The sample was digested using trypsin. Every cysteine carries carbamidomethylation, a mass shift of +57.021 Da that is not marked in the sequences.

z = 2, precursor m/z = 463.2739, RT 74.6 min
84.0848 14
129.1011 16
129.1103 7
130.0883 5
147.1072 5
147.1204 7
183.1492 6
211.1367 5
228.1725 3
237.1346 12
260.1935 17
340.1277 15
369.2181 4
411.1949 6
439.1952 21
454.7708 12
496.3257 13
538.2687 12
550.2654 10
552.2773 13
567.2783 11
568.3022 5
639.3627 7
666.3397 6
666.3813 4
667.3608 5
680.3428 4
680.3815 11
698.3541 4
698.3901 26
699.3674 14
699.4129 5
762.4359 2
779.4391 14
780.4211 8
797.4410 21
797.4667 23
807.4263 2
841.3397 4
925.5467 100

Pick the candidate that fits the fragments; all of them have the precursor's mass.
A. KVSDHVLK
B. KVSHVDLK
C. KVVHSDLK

Answer A: KVSDHVLK. Matching b and y ions: 7 for A, 5 for B and 5 for C.

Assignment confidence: near certain
Ions assigned: y2 at 260.1935, y4 at 496.3257, y6 at 698.3901, y7 at 797.4410, b2 at 228.1725, b5 at 567.2783, b7 at 779.4391, y1-H2O at 129.1011, y1-NH3 at 130.0883, y6-H2O at 680.3815, y7-NH3 at 780.4211, b5-NH3 at 550.2654, p-NH3²⁺ at 454.7708, p at 925.5467, int. VSDH at 439.1952